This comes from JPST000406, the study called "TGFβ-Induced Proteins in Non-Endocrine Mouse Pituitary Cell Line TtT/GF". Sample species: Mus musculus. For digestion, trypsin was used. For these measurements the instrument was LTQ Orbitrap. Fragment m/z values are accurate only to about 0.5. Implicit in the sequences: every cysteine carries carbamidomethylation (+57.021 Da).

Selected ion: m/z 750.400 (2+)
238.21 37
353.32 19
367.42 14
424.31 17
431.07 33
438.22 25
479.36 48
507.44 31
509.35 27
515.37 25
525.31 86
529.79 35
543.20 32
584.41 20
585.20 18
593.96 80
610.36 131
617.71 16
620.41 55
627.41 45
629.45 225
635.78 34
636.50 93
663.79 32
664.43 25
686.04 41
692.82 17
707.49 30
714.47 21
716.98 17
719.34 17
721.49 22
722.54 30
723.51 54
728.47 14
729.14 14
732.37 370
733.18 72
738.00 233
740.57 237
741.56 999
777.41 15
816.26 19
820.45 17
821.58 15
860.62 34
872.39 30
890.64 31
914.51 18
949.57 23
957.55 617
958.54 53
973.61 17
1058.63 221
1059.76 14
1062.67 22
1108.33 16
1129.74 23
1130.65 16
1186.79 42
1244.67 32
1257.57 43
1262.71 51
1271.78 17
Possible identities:
* EIAGATPHITAAEGR(+6)	0.99
PTMs: a heavy SILAC label on R15 | Chemical formula: C57[13C]6H104N20O22 | Calculated monoisotopic mass: 1498.7835 Da | Explained intensity: 65% | Cleavages seen: 12 of 14 | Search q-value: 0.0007 | Protein match: MICOS complex subunit Mic60 (Immt, Q8CAQ8) | Position in protein: 315-329 | Precursor neutral mass: 1498.785 Da | Residues the ladder does not order: A12-E13, G14-R15
Assigned peaks: y2 at 238.21; y4 at 438.22; y5 at 509.35; y6 at 610.36; y7 at 723.51; y8 at 860.62; y9 at 957.55; y9++ at 479.36; y10 at 1058.63; y10++ at 529.79; y11 at 1129.74; y12 at 1186.79; y12++ at 593.96; y13++ at 629.45; y14++ at 686.04; b6 at 543.20; b8 at 777.41; b9 at 890.64; b11 at 1062.67; b13 at 1262.71; y13-H2O++ at 620.41; b5-H2O at 424.31; b6-H2O at 525.31; b10-H2O at 973.61; b13-H2O at 1244.67; a6 at 515.37; precursor-H2O++ at 741.56; y9 13C at 958.54; y10 13C at 1059.76; y11 13C at 1130.65